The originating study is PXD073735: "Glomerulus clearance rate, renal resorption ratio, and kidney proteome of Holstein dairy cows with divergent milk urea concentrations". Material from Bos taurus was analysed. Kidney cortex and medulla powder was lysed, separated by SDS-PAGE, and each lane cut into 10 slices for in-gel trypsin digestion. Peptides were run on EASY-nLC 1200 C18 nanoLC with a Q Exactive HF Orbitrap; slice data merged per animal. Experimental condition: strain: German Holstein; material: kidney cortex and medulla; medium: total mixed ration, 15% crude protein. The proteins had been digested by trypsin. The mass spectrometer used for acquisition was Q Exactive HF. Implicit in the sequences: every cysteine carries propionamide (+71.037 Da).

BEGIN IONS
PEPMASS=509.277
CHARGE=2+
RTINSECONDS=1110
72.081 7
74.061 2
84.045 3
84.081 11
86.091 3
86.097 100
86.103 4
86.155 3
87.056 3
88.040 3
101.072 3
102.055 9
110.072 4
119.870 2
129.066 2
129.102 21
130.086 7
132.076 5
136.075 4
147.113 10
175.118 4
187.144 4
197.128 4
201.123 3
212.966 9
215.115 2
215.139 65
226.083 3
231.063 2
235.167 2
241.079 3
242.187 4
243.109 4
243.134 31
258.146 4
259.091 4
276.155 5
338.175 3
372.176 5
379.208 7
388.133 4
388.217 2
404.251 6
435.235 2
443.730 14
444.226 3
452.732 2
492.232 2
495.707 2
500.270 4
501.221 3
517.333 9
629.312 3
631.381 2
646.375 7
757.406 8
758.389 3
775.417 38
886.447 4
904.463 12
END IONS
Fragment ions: 147.113 -> y1 +K | 276.155 -> y2 +E | 404.251 -> y3 +K | 517.333 -> y4 +L | 646.375 -> y5 +E | 775.417 -> y6 +E | 388.217 -> y6++ | 904.463 -> y7 +E | 452.732 -> y7++ | 243.134 -> b2 +LE | 372.176 -> b3 +E | 501.221 -> b4 +E | 129.102 -> y1-H2O | 130.086 -> y1-NH3 | 258.146 -> y2-H2O | 757.406 -> y6-H2O | 758.389 -> y6-NH3 | 379.208 -> y6-H2O++ | 886.447 -> y7-H2O | 443.730 -> y7-H2O++ | 444.226 -> y7-NH3++ | 215.139 -> a2 | 500.270 -> parent-H2O++ | 242.187 -> int LK | 259.091 -> int EE | 388.133 -> int EEE | 84.045 -> Imm-E-H2O | 84.081 -> Imm-K-NH3 | 86.097 -> Imm-L/I | 102.055 -> Imm-E
Best match: LEEELKEK 0.99
Chemical formula: C44H76N10O17
Monoisotopic mass: 1016.5390 Da
Intensity explained: 81%
Bonds covered: 7 of 7
Source protein: Early endosome antigen 1 (EEA1, A0AAA9T7M1)
Protein positions: 520-527
Order not fixed by the main ion series: none